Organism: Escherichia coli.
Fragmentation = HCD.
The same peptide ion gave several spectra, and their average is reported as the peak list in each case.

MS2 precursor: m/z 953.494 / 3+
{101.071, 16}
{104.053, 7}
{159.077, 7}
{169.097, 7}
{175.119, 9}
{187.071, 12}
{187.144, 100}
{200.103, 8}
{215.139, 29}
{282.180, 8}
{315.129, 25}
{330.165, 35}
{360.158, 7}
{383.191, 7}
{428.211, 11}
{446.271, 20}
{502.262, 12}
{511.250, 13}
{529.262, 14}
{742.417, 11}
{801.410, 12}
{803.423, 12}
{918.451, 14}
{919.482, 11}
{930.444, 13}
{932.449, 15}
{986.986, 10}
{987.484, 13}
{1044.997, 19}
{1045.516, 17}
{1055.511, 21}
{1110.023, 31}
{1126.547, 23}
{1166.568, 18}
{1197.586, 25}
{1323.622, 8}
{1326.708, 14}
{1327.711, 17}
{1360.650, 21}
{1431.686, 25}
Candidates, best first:
1) IIDPFGVTIAAASEM(+15.99)PALIMAEVTPER, 90%
PTMs: oxidation on M15 | Chemical formula: C127H208N30O40S2 | Share of listed intensity explained: 14% | From protein: Putative protein YbeM (ybeM, P0DP64) | Species: Escherichia coli | Stretches of unproven order: I1-V7, T8-M15, P16-I19, A21-V23, T24-E26
Assignments:
| m/z | ion |
|---|---|
| 175.119 | y1 |
| 502.262 | y4 |
| 801.410 | y7 |
| 932.449 | y8 |
| 1326.708 | y12 |
| 742.417 | b7 |
| 104.053 | Imm-M |
| 1327.711 | y12 M+1 |